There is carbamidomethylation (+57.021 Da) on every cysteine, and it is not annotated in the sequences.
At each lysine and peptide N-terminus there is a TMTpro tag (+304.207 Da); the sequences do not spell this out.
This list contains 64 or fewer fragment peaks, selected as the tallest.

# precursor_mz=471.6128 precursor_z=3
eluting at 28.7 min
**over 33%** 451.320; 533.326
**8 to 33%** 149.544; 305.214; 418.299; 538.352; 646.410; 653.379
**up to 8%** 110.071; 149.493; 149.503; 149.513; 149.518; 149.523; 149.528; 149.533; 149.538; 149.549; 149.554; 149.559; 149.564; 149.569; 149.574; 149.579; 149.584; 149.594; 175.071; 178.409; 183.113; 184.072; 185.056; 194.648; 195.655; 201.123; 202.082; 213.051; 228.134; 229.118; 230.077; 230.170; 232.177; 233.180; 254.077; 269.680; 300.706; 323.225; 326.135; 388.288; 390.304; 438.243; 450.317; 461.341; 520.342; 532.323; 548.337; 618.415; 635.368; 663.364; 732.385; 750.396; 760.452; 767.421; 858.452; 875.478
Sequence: LDLNDSK
Probability correct: 99%
Modifications: only the fixed ones
Intensity explained: 71%
Cleavages seen: 6 of 6
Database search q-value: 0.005
Organism: Homo sapiens
Precursor neutral mass: 1411.817 Da
Peak labels: 451.32 y1; 538.35 y2; 269.68 y2^2; 653.38 y3; 767.42 y4; 418.30 b1; 533.33 b2; 646.41 b3; 760.45 b4; 875.48 b5; 520.34 y2-H2O; 635.37 y3-H2O; 750.40 y4-NH3; 858.45 b5-NH3; 390.30 a1; 618.42 a3; 201.12 internal DL-CO; 202.08 internal ND-CO; 228.13 internal LN; 229.12 internal DL; 230.08 internal ND; 305.21 intact tag

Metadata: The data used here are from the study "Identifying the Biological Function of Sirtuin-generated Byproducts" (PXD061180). Origin (species): Homo sapiens. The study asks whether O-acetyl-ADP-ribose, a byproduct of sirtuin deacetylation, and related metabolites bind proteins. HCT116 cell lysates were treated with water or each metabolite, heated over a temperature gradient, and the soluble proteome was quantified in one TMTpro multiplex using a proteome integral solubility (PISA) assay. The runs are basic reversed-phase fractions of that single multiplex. Conditions of this sample: strain: HCT116; material: cell lysate; extract: soluble fraction after 48-58 °C heat gradient; multiplexed treatments: water control, O-acetyl-ADP-ribose, ADP-ribose, nicotinamide, NAD, AMP (1 mM each). Digestion enzyme: trypsin. MS/MS on Orbitrap Fusion Lumos, fragmentation by HCD.